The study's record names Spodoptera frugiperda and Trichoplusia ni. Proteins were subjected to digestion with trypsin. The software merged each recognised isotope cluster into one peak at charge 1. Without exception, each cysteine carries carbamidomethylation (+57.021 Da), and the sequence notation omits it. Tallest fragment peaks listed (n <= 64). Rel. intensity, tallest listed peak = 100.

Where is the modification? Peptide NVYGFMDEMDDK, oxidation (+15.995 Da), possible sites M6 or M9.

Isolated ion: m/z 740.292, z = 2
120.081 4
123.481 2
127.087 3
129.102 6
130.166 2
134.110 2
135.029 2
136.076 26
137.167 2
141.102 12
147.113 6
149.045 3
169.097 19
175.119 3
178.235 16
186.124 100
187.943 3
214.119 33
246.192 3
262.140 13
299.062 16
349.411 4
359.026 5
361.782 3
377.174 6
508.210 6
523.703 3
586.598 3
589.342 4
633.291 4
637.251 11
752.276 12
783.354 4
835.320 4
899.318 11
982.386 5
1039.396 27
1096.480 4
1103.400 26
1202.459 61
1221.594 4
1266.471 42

Assigned site M6: NVYGFM(ox)DEMDDK. There is a fit between y4 at 508.210, y5 at 637.251 and y6 at 752.276 and M6, and none between y4 at 508.210, y5 at 637.251 and y6 at 752.276 and M9.

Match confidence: high, 99%
Peak annotations: 120.081 imm. F | 129.102 y1-H2O | 136.076 imm. Y | 147.113 y1 | 186.124 a2 | 214.119 b2 | 262.140 y2 | 508.210 y4 | 523.703 y8(2+) | 637.251 y5 | 752.276 y6 | 835.320 y7-CH4SO | 899.318 y7 | 982.386 y8-CH4SO | 1103.400 b9 | 1266.471 y10